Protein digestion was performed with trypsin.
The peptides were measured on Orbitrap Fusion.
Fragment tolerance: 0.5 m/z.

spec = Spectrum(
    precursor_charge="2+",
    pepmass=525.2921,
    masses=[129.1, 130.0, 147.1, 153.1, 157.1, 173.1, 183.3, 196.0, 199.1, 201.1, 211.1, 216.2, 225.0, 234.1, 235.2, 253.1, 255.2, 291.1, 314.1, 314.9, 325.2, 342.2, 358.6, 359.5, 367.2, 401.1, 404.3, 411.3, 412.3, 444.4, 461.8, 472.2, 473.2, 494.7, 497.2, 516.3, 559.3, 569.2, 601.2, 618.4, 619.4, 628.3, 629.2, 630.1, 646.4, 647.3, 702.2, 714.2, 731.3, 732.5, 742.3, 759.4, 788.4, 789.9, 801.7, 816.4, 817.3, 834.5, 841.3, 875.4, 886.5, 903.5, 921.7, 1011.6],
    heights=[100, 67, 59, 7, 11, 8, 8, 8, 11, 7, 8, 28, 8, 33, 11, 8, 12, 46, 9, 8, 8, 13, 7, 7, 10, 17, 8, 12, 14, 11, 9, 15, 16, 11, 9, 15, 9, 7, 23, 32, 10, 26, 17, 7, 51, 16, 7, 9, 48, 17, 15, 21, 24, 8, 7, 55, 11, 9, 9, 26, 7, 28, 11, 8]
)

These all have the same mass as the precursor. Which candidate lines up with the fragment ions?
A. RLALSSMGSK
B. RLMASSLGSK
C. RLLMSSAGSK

B = RLMASSLGSK.

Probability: 0.99
Peak annotations: a1 (129.1); y1 (147.1); y2 (234.1); b2-17 (253.1); y3 (291.1); y7^2 (325.2); b3 (401.1); y4 (404.3); b4 (472.2); y5-18 (473.2); parent-18^2 (516.3); b5 (559.3); b6-18 (628.3); b6 (646.4); b6 M+1 (647.3); b7-17 (742.3); b7 (759.4); a8 (788.4); b8 (816.4); b8 M+1 (817.3); y9-18 or a9 (875.4); b9-17 (886.5); b9 (903.5)